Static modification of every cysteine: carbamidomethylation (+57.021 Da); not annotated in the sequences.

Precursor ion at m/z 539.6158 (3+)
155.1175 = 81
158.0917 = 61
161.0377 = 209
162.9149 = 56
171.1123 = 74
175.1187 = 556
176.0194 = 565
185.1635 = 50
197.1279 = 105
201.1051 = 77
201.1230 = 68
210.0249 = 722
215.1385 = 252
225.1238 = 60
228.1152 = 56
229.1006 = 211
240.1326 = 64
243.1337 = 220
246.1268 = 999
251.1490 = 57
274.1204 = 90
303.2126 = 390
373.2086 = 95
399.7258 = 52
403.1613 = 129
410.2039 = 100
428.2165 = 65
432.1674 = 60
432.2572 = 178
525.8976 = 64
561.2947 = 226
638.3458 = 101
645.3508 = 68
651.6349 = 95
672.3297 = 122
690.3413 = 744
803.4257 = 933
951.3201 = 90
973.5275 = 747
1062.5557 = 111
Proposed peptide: CIELQGLLEEEKR, 99%
Modified residues: only the fixed ones; Chemical formula: C68H117N19O24S; Mass error: +1.0 ppm; Explained intensity: 64%; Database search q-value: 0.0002; Precursor neutral mass: 1615.826 Da
Peak assignments:
mz,ion
175.12,y1
303.21,y2
432.26,y3
561.29,y4
690.34,y5
803.43,y6
973.53,y8
274.12,b2
403.16,b3
158.09,y1-NH3
672.33,y5-H2O
246.13,a2
171.11,internal GL
215.14,internal IE-CO
225.12,internal IE-H2O
243.13,internal IE

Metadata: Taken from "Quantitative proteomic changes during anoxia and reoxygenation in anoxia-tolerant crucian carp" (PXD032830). Sample conditions: organism: Carassius carassius. Proteolytic enzyme: trypsin. Run on Q Exactive.